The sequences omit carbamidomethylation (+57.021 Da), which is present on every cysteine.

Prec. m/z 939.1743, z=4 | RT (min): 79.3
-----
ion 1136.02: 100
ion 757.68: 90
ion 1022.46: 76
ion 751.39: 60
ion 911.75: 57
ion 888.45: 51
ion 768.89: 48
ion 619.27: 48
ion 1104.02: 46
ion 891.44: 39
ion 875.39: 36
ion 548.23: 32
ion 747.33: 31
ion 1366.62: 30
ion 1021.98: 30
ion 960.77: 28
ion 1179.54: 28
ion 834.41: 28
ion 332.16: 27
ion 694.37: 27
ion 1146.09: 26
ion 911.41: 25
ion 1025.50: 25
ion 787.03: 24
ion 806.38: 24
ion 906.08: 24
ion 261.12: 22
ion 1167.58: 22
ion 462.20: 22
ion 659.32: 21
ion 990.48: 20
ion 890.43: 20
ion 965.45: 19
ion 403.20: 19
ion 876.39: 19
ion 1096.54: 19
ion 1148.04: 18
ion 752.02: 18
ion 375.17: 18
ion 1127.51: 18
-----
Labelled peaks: 694.37 = y6, 751.39 = y7, 888.45 = y8, 1025.50 = y9, 1096.54 = y10, 1167.58 = y11, 768.89 = y15^2+, 834.41 = y16^2+, 891.44 = y17^2+, 1021.98 = y19^2+, 1136.02 = y21^2+, 757.68 = y21^3+, 1179.54 = y22^2+, 1366.62 = y25^2+, 911.41 = y25^3+, 548.23 = b5, 619.27 = b6, 747.33 = b8, 875.39 = b9, 1022.46 = b10, 1104.02 = y21-64^2+, 1127.51 = y21-17^2+, 261.12 = int. PY, 332.16 = int. PYA, 375.17 = int. PNY, 403.20 = int. PYAA, 462.20 = int. PNYS, 911.75 = y25^3+ iso1
Best candidate: TDPYAAGAQFPNYSPMNM[Oxidation]NMGVNVAAHHGPGAFFR [very likely, 85%] / TDPYAAGAQFPNYSPM[Oxidation]NMNMGVNVAAHHGPGAFFR [long shot, 10%]
The fragments leave the site open.
Modified residues: oxidation on M18 | Formula: C166H237N47O48S3 | Precursor mass error: -0.8 ppm | Explained intensity: 80% | Neutral mass: 3752.668 Da

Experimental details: Sample species: Homo sapiens. Protease: trypsin. Method used for fragmentation: HCD.